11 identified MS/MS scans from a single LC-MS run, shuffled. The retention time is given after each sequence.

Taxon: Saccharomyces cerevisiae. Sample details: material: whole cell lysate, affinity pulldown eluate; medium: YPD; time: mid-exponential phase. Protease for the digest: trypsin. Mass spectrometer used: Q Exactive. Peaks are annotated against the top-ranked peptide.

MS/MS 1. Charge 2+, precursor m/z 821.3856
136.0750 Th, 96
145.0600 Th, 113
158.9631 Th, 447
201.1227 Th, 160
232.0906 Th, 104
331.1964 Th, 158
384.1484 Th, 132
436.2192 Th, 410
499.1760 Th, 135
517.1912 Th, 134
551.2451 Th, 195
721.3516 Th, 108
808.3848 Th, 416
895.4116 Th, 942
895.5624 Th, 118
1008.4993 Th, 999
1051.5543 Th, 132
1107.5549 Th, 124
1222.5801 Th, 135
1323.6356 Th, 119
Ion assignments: 436.22 [y4]; 551.25 [y5]; 721.35 [y7]; 808.38 [y8]; 895.41 [y9]; 1008.50 [y10]; 1107.55 [y11]; 1222.58 [y12]; 1323.64 [y13]; 145.06 [b2]; 232.09 [b3]; 201.12 [y2-NH3]; 517.19 [b6-H2O]
Candidate: SGSSTDVLSSGIDSMAK (confident, 99%)
Retention time: 100.1 min

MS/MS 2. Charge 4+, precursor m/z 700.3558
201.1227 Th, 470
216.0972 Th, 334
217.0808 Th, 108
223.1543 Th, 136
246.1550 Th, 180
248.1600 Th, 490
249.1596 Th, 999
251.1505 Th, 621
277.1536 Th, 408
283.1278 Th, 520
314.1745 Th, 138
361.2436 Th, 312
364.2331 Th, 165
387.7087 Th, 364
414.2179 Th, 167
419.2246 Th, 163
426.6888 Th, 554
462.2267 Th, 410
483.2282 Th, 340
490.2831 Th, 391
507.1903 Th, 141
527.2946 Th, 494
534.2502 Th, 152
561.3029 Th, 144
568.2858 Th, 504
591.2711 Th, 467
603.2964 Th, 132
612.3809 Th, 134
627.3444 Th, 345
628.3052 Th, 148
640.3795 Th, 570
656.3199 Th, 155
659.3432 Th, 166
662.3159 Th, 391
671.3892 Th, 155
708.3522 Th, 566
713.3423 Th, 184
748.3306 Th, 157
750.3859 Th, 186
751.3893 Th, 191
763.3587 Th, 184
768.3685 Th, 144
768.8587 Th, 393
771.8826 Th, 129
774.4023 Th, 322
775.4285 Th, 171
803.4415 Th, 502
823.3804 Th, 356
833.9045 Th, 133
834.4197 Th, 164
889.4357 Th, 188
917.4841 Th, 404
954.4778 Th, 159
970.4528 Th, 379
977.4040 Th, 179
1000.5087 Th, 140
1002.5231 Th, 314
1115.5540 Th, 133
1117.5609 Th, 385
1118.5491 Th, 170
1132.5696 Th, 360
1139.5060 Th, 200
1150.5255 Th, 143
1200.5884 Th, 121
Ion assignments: 248.16 [y2]; 361.24 [y3]; 490.28 [y4]; 627.34 [y5]; 314.17 [y5 2+]; 774.40 [y6]; 387.71 [y6 2+]; 889.44 [y7]; 1002.52 [y8]; 1117.56 [y9]; 656.32 [y11 2+]; 713.34 [y12 2+]; 833.90 [y14 2+]; 277.15 [b2]; 527.29 [b4]; 640.38 [b5]; 803.44 [b6]; 917.48 [b7]; 1132.57 [b9]; 768.37 [y13-H2O 2+]; 768.86 [y13-NH3 2+]; 1000.51 [b8-H2O]; 1115.55 [b9-NH3]; 249.16 [a2]; 612.38 [a5]; 216.10 [NT internal]; 223.15 [LH-CO internal]; 251.15 [LH internal]; 364.23 [LHL internal]
Candidate: LYLHLYNTNLQNGHDLDFHELTK (confident, 99%)
Retention time: 126.5 min

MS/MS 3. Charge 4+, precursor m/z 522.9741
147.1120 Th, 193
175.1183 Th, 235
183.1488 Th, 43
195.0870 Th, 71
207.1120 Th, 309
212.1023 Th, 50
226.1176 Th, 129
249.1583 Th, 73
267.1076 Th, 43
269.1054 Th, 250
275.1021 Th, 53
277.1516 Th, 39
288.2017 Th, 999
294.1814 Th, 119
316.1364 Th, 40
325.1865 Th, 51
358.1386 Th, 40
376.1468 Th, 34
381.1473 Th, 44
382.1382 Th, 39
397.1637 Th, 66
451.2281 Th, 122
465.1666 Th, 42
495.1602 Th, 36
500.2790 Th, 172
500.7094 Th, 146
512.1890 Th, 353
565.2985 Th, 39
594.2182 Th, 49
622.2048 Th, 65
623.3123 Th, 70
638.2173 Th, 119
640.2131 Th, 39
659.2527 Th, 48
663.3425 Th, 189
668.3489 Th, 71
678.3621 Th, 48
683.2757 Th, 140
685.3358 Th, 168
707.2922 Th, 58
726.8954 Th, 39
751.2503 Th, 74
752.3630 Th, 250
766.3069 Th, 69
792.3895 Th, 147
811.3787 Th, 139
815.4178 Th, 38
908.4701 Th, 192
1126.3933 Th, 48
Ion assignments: 175.12 [y1]; 288.20 [y2]; 500.28 [y4]; 663.34 [y5]; 792.39 [y6]; 269.11 [b2]; 397.16 [b3]; 512.19 [b4]; 659.25 [b5]; 707.29 [y11-NH3 2+]; 495.16 [b4-NH3]; 267.11 [EH internal]; 376.15 [YPD internal]; 381.15 [HQD internal]
Candidate: MHQDFQEDEHEYPDIR (confident, 99%)
Retention time: 71.8 min

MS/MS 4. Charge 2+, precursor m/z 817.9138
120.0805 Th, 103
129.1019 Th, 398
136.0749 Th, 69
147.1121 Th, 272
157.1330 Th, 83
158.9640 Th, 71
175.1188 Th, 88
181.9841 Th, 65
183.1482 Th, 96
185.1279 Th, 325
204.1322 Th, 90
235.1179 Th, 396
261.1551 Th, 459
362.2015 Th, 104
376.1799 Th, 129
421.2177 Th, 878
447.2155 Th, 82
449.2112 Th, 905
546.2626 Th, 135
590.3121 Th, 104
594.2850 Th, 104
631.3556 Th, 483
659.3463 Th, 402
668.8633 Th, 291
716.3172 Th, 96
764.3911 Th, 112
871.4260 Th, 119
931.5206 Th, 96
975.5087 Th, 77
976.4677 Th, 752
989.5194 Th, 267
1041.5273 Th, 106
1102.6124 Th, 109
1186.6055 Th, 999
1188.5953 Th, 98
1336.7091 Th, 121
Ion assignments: 147.11 [y1]; 204.13 [y2]; 261.16 [y3]; 376.18 [y4]; 447.22 [y5]; 594.29 [y6]; 764.39 [y8]; 976.47 [y10]; 1186.61 [y12]; 449.21 [b4]; 546.26 [b5]; 659.35 [b6]; 871.43 [b8]; 1041.53 [b10]; 1188.60 [b11]; 129.10 [y1-H2O]; 421.22 [a4]; 631.36 [a6]; 235.12 [HP internal]; 120.08 [imm F]
Candidate: (pyro)-QTVHPIPDVAFADGGK (confident, 99%)
Retention time: 111.4 min

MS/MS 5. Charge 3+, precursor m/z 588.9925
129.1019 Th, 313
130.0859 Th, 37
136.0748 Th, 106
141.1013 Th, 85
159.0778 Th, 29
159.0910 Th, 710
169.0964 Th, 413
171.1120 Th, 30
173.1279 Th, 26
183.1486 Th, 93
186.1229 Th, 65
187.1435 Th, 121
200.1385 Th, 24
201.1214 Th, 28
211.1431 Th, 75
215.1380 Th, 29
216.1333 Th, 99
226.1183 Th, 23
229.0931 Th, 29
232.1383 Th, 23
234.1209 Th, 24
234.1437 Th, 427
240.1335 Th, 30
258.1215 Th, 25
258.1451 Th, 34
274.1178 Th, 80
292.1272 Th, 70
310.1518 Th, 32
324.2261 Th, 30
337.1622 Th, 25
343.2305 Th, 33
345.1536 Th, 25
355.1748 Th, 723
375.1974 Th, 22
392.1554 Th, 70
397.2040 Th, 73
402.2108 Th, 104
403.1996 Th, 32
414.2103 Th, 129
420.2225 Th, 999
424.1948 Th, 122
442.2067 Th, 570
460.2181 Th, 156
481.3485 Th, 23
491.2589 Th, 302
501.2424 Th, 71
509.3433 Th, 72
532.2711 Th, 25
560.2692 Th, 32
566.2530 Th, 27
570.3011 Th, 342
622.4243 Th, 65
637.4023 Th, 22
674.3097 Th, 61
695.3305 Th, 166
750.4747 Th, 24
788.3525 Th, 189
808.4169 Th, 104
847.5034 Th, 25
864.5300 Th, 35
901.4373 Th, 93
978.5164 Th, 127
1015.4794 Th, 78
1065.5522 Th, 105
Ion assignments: 234.14 [y2]; 397.20 [y3]; 560.27 [y4]; 674.31 [y5]; 788.35 [y6]; 901.44 [y7]; 1015.48 [y8]; 171.11 [b2]; 509.34 [b5]; 622.42 [b6]; 750.47 [b7]; 864.53 [b8]; 129.10 [y1-H2O]; 130.09 [y1-NH3]; 216.13 [y2-H2O]; 141.10 [b3-H2O 2+]; 847.50 [b8-NH3]; 481.35 [a5]; 136.07 [imm Y]
Candidate: IGKPILQNLNNYYSK (confident, 99%)
Retention time: 99.2 min

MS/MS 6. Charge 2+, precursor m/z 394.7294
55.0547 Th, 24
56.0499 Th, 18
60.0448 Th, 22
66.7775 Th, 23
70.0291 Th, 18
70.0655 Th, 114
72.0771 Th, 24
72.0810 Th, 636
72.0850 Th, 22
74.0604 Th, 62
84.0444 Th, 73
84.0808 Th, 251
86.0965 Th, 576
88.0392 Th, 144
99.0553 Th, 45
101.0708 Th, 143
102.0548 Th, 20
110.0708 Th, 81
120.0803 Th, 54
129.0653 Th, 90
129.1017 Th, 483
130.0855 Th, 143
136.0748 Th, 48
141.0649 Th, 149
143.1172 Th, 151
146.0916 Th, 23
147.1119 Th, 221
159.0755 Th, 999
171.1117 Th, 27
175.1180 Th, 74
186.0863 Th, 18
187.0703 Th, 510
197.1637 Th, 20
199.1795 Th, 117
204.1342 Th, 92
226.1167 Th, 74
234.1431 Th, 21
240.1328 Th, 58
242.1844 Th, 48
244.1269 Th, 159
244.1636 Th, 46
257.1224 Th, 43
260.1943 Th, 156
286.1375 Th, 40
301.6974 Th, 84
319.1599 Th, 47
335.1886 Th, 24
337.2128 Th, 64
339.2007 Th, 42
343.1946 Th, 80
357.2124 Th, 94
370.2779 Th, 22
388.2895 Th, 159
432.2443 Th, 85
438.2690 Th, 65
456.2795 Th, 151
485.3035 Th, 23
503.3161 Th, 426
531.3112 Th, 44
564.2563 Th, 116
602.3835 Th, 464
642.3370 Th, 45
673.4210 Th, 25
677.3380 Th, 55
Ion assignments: 147.11 [y1]; 260.19 [y2]; 388.29 [y3]; 503.32 [y4]; 602.38 [y5]; 301.70 [y5 2+]; 673.42 [y6]; 337.21 [y6 2+]; 187.07 [b2]; 286.14 [b3]; 642.34 [b6]; 129.10 [y1-H2O]; 130.09 [y1-NH3]; 242.18 [y2-H2O]; 370.28 [y3-H2O]; 485.30 [y4-H2O]; 88.04 [a1]; 159.08 [a2]; 143.12 [AV-CO internal]; 171.11 [AV internal]; 244.13 [DK internal]; 343.19 [VDK internal]; 357.21 [DKI internal]; 456.28 [VDKI internal]; 72.08 [imm V]; 84.08 [imm K-NH3]; 86.10 [imm L/I]
Candidate: DAVDKIK (confident, 99%)
Retention time: 29.4 min

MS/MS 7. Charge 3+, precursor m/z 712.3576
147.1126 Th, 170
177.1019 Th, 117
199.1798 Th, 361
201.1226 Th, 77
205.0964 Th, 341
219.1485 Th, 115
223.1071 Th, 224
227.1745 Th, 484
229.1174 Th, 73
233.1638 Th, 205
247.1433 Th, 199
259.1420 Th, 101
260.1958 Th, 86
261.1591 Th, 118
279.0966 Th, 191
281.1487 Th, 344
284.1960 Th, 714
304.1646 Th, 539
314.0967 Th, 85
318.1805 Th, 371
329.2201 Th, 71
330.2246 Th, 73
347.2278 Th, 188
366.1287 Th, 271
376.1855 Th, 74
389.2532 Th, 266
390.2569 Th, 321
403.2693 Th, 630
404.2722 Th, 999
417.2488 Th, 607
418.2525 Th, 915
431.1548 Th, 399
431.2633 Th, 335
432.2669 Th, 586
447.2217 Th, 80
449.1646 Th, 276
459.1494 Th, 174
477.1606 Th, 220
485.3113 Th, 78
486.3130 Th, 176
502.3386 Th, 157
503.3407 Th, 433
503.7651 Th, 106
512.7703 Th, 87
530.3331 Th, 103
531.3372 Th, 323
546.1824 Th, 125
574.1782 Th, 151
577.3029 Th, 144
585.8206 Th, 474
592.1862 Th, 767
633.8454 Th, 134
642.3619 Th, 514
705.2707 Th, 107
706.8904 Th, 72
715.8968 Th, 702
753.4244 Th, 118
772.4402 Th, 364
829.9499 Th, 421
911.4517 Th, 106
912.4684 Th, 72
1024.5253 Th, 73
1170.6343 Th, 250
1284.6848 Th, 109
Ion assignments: 147.11 [y1]; 260.20 [y2]; 347.23 [y3]; 753.42 [y7]; 1170.63 [y11]; 585.82 [y11 2+]; 642.36 [y12 2+]; 715.90 [y13 2+]; 772.44 [y14 2+]; 829.95 [y15 2+]; 314.10 [b3]; 477.16 [b4]; 592.19 [b5]; 705.27 [b6]; 329.22 [y3-H2O]; 201.12 [y4-NH3 2+]; 577.30 [y11-NH3 2+]; 633.85 [y12-NH3 2+]; 706.89 [y13-H2O 2+]; 459.15 [b4-H2O]; 574.18 [b5-H2O]; 449.16 [a4]; 318.18 [FLG internal]; 366.13 [DSY internal]; 376.19 [DLF internal]; 431.26 [LFLG internal]
Candidate: (pyro)-QDSYDLFLGGFRPHTASIK (confident, 99%)
Retention time: 141.0 min

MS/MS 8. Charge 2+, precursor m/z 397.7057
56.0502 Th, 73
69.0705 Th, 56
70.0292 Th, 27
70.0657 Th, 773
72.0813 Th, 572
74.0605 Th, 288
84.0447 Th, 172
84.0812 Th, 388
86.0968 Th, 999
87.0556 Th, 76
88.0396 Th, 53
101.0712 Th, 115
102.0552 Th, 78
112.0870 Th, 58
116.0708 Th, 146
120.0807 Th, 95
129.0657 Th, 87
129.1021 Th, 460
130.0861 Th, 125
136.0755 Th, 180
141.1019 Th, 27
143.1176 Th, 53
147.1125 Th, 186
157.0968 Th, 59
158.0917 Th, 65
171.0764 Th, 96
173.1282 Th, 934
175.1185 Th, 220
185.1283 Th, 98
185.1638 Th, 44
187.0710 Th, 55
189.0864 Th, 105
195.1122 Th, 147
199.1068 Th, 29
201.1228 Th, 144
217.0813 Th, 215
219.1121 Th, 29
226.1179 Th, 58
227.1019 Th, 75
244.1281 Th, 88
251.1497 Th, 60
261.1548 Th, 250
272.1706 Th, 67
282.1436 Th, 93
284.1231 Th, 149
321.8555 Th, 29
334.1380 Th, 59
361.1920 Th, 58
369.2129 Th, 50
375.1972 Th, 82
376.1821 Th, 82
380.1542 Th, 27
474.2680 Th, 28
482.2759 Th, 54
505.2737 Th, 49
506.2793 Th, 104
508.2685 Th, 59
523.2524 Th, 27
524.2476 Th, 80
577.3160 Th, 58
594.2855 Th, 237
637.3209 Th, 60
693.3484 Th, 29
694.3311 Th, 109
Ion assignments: 147.11 [y1]; 261.15 [y2]; 376.18 [y3]; 523.25 [y4]; 594.29 [y5]; 693.35 [y6]; 201.12 [b2]; 129.10 [y1-H2O]; 130.09 [y1-NH3]; 244.13 [y2-NH3]; 74.06 [a1]; 173.13 [a2]; 334.14 [AFD internal]; 72.08 [imm V]; 84.08 [imm K-NH3]; 87.06 [imm N]; 88.04 [imm D]; 120.08 [imm F]
Candidate: TVAFDNK (confident, 99%)
Retention time: 37.0 min

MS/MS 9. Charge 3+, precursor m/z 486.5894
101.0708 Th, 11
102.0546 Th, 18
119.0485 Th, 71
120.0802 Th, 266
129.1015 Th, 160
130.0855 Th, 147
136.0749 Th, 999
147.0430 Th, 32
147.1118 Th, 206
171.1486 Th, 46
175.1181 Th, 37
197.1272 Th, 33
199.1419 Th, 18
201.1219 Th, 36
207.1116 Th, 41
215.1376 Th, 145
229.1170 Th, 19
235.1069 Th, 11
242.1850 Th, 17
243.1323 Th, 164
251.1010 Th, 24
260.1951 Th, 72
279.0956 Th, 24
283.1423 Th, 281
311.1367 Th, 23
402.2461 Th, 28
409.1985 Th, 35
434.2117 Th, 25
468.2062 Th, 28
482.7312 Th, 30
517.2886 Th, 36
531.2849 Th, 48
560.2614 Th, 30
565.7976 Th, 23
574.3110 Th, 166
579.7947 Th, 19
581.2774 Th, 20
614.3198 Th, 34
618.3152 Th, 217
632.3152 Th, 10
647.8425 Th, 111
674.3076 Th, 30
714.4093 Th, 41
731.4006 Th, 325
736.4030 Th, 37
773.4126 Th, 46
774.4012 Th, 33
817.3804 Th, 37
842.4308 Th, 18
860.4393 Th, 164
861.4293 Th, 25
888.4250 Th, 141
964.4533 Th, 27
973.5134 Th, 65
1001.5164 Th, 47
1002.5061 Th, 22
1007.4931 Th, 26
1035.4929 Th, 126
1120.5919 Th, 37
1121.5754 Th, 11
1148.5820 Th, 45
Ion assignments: 147.11 [y1]; 260.20 [y2]; 714.41 [y7]; 517.29 [y9 2+]; 574.31 [y10 2+]; 647.84 [y11 2+]; 311.14 [b2]; 129.10 [y1-H2O]; 130.09 [y1-NH3]; 242.19 [y2-H2O]; 565.80 [y10-NH3 2+]; 283.14 [a2]; 434.21 [NYR internal]; 581.28 [FNYR internal]; 120.08 [imm F]; 136.07 [imm Y]
Candidate: YFNYRPTNAAIK (confident, 99%)
Probably mixed in: IEISELNR (2+), giving 175.12 [y1]; 243.13 [b2]; 402.25 [y3]; 531.28 [y4]; 618.32 [y5]; 731.40 [y6]; 860.44 [y7]
Retention time: 73.3 min

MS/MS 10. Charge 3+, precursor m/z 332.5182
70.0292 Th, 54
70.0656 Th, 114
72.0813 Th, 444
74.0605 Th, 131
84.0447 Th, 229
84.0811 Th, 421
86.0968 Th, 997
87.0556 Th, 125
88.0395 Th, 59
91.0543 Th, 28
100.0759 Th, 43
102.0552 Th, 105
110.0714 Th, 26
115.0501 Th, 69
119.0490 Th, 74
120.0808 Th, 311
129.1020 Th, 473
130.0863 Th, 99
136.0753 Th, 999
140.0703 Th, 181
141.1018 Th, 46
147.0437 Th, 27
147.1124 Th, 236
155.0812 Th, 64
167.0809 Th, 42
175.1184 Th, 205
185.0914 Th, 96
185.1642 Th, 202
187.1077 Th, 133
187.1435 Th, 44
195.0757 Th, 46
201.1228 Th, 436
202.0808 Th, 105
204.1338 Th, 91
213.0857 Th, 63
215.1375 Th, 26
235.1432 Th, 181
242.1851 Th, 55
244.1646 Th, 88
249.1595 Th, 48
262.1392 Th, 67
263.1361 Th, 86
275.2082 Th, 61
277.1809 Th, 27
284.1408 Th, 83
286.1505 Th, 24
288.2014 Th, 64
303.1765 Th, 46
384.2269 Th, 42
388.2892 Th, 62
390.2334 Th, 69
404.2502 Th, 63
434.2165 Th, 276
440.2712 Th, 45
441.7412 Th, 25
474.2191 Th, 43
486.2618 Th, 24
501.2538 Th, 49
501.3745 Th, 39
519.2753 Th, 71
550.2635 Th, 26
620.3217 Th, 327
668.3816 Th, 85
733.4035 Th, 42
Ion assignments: 147.11 [y1]; 74.06 [y1 2+]; 262.14 [y2]; 390.23 [y3]; 519.28 [y4]; 620.32 [y5]; 733.40 [y6]; 263.14 [b2]; 129.10 [y1-H2O]; 130.09 [y1-NH3]; 187.11 [y3-NH3 2+]; 235.14 [a2]; 187.14 [IT-CO internal]; 215.14 [IT internal]; 474.22 [TEKD internal]; 72.08 [imm V]; 84.04 [imm E-H2O]; 84.08 [imm K-NH3]; 86.10 [imm L/I]; 88.04 [imm D]; 102.06 [imm E]; 136.08 [imm Y]
Candidate: YVITEKDK (confident, 99%)
Retention time: 33.6 min

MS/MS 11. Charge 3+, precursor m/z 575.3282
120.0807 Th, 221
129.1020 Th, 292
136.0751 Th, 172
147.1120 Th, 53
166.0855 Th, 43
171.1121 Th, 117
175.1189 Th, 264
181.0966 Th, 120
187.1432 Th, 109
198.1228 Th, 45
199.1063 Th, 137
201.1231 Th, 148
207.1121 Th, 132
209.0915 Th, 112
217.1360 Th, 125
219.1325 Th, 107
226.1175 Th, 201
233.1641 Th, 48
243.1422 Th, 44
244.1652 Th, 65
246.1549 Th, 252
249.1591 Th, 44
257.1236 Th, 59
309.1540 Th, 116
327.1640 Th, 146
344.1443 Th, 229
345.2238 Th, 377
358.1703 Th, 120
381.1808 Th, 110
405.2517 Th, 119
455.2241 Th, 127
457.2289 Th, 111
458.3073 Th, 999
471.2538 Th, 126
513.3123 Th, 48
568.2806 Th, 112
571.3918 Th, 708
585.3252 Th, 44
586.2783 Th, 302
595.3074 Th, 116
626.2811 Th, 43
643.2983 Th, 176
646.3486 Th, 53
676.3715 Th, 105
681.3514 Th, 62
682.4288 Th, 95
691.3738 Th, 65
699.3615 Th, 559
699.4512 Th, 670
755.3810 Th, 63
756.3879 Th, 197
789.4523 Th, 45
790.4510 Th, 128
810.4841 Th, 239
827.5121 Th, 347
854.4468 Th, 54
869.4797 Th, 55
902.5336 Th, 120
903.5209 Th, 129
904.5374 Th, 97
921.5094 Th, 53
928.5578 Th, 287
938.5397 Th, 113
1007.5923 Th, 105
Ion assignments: 175.12 [y1]; 246.15 [y2]; 345.22 [y3]; 458.31 [y4]; 571.39 [y5]; 699.45 [y6]; 827.51 [y7]; 928.56 [y8]; 513.31 [y9 2+]; 243.14 [b2]; 358.17 [b3]; 471.25 [b4]; 586.28 [b5]; 699.36 [b6]; 682.43 [y6-NH3]; 810.48 [y7-NH3]; 1007.59 [y9-H2O]; 226.12 [b2-NH3]; 568.28 [b5-H2O]; 681.35 [b6-H2O]; 171.11 [VA internal]; 181.10 [PT-H2O internal]; 199.11 [PT internal]; 257.12 [QQ internal]; 309.15 [PTQ-H2O internal]; 327.16 [PTQ internal]; 344.14 [DLD internal]; 455.22 [PTQQ internal]; 457.23 [DLDL internal]
Candidate: NKDLDLPTQQILVAR (confident, 99%)
Retention time: 108.5 min